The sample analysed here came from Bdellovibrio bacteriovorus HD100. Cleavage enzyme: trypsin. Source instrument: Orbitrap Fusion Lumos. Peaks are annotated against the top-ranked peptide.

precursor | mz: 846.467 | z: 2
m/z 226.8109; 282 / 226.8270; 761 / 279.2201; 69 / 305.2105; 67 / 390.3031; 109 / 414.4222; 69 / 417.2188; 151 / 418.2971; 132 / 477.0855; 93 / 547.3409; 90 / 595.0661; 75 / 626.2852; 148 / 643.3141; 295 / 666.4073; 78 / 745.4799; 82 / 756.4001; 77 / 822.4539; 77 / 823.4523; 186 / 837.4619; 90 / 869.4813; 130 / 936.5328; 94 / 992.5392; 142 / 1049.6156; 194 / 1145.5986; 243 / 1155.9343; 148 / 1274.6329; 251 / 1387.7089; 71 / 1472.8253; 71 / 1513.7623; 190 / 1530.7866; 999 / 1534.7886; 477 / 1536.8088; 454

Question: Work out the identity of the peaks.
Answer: 417.2188 is y4+, 643.3141 is y6+ +PE, 756.4001 is y7+ +L, 869.4813 is y8+ +L, 1145.5986 is y10+ +FE, 1274.6329 is y11+ +E, 418.2971 is b1+ +[TMTpro]-I, 547.3409 is b2+ +E, 823.4523 is b4+ +FE, 936.5328 is b5+ +L, 1049.6156 is b6+ +L, 626.2852 is y6-NH3+, 390.3031 is a1+, 666.4073 is a3+, 837.4619 is prec-H2O++

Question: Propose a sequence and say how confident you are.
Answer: [TMTpro]-IEFELLPEGANR (0.99)

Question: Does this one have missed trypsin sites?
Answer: No site was missed.

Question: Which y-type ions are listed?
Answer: y4, y6, y7, y8, y10 and y11.